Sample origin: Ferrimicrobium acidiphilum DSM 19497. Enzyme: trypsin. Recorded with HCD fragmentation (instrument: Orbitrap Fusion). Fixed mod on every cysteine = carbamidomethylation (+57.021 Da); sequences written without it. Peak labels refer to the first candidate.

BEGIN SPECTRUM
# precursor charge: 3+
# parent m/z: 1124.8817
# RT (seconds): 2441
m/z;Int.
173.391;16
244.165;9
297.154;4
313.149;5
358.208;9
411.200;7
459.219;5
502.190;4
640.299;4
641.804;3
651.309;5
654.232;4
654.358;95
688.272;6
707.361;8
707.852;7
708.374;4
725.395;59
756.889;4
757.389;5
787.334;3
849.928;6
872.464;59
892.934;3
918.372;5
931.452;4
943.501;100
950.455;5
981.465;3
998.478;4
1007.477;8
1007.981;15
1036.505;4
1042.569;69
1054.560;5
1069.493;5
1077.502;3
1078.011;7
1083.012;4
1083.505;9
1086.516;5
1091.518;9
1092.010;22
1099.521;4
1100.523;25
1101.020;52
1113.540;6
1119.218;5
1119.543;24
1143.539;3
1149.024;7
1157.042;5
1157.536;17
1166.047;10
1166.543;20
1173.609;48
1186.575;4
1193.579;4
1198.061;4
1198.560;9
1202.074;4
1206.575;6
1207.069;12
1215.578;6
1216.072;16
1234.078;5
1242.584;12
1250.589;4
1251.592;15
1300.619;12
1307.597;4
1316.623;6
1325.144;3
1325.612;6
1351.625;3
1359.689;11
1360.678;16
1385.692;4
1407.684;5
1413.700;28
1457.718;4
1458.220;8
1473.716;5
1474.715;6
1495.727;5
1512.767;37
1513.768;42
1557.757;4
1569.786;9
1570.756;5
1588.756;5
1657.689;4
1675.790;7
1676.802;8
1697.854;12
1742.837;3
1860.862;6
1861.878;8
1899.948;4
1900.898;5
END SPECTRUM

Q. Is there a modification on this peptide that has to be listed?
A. Nope.

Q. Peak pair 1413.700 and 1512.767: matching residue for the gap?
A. Observed 99.067, residue mass 99.068, matched to valine (V).

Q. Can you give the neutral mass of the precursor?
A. Using (m/z − 1.00728) × 3, the mass is 3371.623 Da.

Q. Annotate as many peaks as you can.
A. y_2 at 244.165, y_3 at 358.208, y_6 at 654.358, y_7 at 725.395, y_8 at 872.464, y_9 at 943.501, y_10 at 1042.569, y_11 at 1173.609, y_12 at 1359.689, y_13 at 1473.716, y_14 at 1588.756, y_15 at 1675.790, y_17 at 1860.862, y_27(2+) at 1457.718, b_5 at 459.219, b_12 at 1186.575, b_13 at 1300.619, b_14 at 1413.700, b_14(2+) at 707.361, b_15 at 1512.767, b_15(2+) at 756.889, b_16 at 1569.786, b_17 at 1697.854, b_18(2+) at 892.934, b_19(2+) at 950.455, b_20(2+) at 1007.477, b_21(2+) at 1100.523, b_22(2+) at 1166.047, b_23(2+) at 1215.578, y_7-NH3 at 708.374, y_14-H2O at 1570.756, b_4-H2O at 313.149, b_13-H2O(2+) at 641.804, b_15-NH3 at 1495.727, b_20-H2O(2+) at 998.478, b_21-H2O(2+) at 1091.518, b_21-NH3(2+) at 1092.010, b_22-H2O(2+) at 1157.042, b_22-NH3(2+) at 1157.536, b_23-H2O(2+) at 1206.575, b_23-NH3(2+) at 1207.069, b_24-NH3(2+) at 1242.584, b_26-NH3(2+) at 1351.625, prec-NH3(3+) at 1119.218, int PAQ at 297.154, int PAQN at 411.200, b_15(2+) M+1 at 757.389, b_20(2+) M+1 at 1007.981, b_21(2+) M+1 at 1101.020, b_22(2+) M+1 at 1166.543, b_23(2+) M+1 at 1216.072, y_27(2+) M+1 at 1458.220, y_13 M+1 at 1474.715, b_15 M+1 at 1513.768, y_15 M+1 at 1676.802, y_17 M+1 at 1861.878

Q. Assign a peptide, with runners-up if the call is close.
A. TGTAQTTLTSHSNIVGQSDNWMVAFAPAQNPK, 99%

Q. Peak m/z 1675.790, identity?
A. The ion observed at m/z 1675.790 is y_15. It represents the last 15 residues (SDNWMVAFAPAQNPK), charge 1+.

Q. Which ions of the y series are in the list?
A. y2, y3, y6, y7, y8, y9, y10, y11, y12, y13, y14, y15, y17 and y27.